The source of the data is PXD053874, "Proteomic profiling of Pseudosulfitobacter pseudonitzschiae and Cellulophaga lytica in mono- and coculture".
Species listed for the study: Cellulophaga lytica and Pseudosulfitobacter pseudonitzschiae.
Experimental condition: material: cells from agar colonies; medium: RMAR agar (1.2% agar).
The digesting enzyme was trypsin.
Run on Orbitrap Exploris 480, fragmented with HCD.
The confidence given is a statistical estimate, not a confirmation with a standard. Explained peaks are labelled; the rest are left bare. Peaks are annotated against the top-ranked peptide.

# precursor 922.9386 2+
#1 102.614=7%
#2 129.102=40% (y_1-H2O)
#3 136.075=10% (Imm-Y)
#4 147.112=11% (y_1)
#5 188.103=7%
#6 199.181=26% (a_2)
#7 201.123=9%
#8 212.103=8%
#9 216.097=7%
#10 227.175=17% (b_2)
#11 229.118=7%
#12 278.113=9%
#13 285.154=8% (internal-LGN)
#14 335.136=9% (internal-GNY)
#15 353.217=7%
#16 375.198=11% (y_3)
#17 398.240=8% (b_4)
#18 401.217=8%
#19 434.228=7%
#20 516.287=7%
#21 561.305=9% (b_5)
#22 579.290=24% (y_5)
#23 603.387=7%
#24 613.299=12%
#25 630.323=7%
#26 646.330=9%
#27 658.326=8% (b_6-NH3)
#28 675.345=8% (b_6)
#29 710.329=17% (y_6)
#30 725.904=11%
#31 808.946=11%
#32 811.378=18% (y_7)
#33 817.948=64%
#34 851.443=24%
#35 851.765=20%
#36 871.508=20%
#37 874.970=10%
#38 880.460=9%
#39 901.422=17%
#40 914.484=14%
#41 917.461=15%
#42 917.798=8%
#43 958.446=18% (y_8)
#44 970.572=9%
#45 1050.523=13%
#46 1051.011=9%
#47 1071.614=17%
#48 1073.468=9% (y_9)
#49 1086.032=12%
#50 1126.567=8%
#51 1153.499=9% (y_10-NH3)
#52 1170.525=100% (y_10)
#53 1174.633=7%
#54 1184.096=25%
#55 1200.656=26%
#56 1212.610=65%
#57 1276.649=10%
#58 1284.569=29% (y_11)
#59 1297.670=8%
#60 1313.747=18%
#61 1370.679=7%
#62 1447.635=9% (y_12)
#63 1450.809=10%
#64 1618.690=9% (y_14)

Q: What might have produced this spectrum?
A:
1) LLGNYNPDFTMGFNNK	99%

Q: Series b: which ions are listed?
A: b2, b4, b5 and b6.